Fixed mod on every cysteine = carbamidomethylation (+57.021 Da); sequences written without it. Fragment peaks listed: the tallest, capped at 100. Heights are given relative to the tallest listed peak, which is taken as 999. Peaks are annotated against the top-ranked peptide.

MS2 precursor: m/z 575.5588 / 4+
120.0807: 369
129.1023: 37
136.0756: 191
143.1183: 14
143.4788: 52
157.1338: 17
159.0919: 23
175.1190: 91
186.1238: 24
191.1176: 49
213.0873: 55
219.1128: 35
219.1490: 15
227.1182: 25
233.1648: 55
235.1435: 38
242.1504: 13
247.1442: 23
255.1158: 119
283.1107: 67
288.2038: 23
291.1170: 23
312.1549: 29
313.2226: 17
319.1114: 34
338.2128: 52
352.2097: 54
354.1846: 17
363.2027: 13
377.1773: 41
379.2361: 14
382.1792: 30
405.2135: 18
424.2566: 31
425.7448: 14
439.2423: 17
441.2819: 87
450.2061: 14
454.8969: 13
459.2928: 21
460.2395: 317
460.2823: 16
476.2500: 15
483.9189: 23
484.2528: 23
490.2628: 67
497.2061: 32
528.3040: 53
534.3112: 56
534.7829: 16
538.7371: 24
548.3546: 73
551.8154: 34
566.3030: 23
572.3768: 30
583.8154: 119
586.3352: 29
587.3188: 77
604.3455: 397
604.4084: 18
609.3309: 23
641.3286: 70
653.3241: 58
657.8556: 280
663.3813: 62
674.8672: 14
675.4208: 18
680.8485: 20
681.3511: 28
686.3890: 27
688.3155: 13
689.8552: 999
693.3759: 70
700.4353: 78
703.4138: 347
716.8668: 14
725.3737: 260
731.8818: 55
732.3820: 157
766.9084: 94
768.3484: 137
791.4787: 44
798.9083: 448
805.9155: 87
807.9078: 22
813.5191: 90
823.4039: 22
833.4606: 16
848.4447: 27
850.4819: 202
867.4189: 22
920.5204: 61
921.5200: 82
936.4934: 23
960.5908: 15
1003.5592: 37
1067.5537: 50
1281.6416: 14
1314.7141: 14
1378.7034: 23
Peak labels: 175.1190 = y1 +R | 288.2038 = y2 +L | 548.3546 = y4 +FL | 663.3813 = y5 +D | 791.4787 = y6 +K | 920.5204 = y7 +E | 1067.5537 = y8 +M[+15.9949] | 583.8154 = y9^2+ +V | 1281.6416 = y10 +D | 641.3286 = y10^2+ | 1378.7034 = y11 +P | 689.8552 = y11^2+ | 460.2395 = y11^3+ | 725.3737 = y12^2+ +A | 483.9189 = y12^3+ | 798.9083 = y13^2+ +F | 848.4447 = y14^2+ +V | 313.2226 = b3 +KAI | 441.2819 = b4 +Q | 604.3455 = b5 +Y | 703.4138 = b6 +V | 352.2097 = b6^2+ | 850.4819 = b7 +F | 425.7448 = b7^2+ | 921.5200 = b8 +A | 1003.5592 = y8-CH4SO | 551.8154 = y9-CH4SO^2+ | 609.3309 = y10-CH4SO^2+ | 657.8556 = y11-CH4SO^2+ | 680.8485 = y11-H2O^2+ | 693.3759 = y12-CH4SO^2+ | 716.8668 = y12-NH3^2+ | 766.9084 = y13-CH4SO^2+ | 424.2566 = b4-NH3 | 586.3352 = b5-H2O | 587.3188 = b5-NH3 | 686.3890 = b6-NH3 | 833.4606 = b7-NH3 | 681.3511 = b12-H2O^2+ | 675.4208 = a6 | 191.1176 = internal-FA-CO | 213.0873 = internal-PD | 219.1128 = internal-FA | 219.1490 = internal-VF-CO | 242.1504 = internal-IQ | 247.1442 = internal-VF | 312.1549 = internal-PDV | 405.2135 = internal-IQY | 476.2500 = internal-AIQY | 120.0807 = F immonium | 136.0756 = Y immonium | 484.2528 = y12^3+ isotope
Assignment: KAIQYVFAPDVM[+15.9949]EKDFLLR
Confidence: secure, 99%
Molecular formula: C107H167N25O29S; Theoretical neutral mass: 2298.2082 Da; Error: -0.9 ppm; Share of listed intensity explained: 74%; Backbone bonds with an ion: 15 of 18; Taxon: Caenorhabditis elegans; Order taken from the database: K1-I3, F16-L17

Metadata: The sample analysed here came from Caenorhabditis elegans. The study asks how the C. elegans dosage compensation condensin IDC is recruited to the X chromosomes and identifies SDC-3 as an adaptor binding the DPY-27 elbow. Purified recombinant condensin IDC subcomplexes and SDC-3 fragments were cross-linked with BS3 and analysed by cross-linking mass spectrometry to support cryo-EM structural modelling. Experimental condition: treatment: BS3 cross-linking; dose: 0.5 mM BS3; extract: in-gel trypsin digest of cross-linked bands. The proteins had been digested by trypsin. The mass spectrometer used for acquisition was Orbitrap Ascend.